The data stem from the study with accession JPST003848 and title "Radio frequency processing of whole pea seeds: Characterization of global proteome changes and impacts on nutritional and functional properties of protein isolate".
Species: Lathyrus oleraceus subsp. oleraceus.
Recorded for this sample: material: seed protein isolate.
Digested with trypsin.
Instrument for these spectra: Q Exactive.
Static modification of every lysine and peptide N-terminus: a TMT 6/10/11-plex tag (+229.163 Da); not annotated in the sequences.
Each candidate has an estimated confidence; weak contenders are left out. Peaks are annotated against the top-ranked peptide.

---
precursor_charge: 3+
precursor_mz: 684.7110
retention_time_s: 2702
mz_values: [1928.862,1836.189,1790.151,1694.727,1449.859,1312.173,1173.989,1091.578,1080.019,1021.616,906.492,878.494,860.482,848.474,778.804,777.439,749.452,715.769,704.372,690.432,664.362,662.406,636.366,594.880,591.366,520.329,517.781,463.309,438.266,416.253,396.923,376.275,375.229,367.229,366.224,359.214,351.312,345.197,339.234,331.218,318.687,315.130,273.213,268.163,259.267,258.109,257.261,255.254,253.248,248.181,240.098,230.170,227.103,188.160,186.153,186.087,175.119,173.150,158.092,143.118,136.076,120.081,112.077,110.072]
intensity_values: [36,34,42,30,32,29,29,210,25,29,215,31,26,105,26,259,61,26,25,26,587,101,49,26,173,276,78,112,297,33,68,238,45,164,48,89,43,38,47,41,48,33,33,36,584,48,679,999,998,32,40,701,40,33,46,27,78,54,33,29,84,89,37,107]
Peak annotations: 376.275 y1 +K, 463.309 y2 +S, 520.329 y3 +G, 591.366 y4 +A, 662.406 y5 +A, 848.474 y7 +AD, 367.229 b1 +H, 438.266 b2 +A, 268.163 b3++ +P, 664.362 b4 +E, 777.439 b5 +I, 906.492 b6 +E, 517.781 b7++ +Q, 1091.578 b8 +G, 339.234 a1, 636.366 a4, 749.452 a5, 878.494 a6, 258.109 int ADA, 315.130 int EQG, 110.072 Imm-H, 230.170 tag ion
Call: HAPEIEQGLADAAGSK (0.99)
Molecular formula: C83[13C]8H148N22[15N]2O29 | Theoretical neutral mass: 2051.1053 Da | Protein: Probable N-acetyl-gamma-glutamyl-phosphate reductase, chloroplastic (KIW84_063014, A0A9D5A921) | Species: Pisum sativum